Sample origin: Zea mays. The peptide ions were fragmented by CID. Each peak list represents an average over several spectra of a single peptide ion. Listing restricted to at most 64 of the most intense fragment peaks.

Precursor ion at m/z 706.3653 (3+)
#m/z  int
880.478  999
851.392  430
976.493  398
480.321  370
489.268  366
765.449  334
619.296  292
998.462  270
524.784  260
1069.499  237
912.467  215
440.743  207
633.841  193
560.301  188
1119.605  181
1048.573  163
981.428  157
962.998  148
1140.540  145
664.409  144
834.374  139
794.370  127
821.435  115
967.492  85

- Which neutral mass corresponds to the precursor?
  Computed: 2116.074 Da. Method: (m/z − 1.00728) × 3.

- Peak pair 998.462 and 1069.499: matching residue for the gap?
  A difference of 71.037 is observed; it matches alanine (A), residue mass 71.037.

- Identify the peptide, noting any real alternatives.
  RPLLPSTDPAAFGLHYSQF
Probability correct: 0.99

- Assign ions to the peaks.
  794.370 -> y6 | 851.392 -> y7 | 998.462 -> y8 | 1069.499 -> y9 | 1140.540 -> y10 | 619.296 -> y11²⁺ | 480.321 -> b4 | 664.409 -> b6 | 765.449 -> b7 | 880.478 -> b8 | 440.743 -> b8²⁺ | 489.268 -> b9²⁺ | 1048.573 -> b10 | 524.784 -> b10²⁺ | 1119.605 -> b11 | 560.301 -> b11²⁺ | 633.841 -> b12²⁺ | 912.467 -> b17²⁺ | 976.493 -> b18²⁺ | 834.374 -> y7-NH3 | 981.428 -> y8-NH3 | 967.492 -> b18-H2O²⁺

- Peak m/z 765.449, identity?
  The peak at m/z 765.449 belongs to b7, i.e. the first 7 residues (RPLLPST), charge 1+.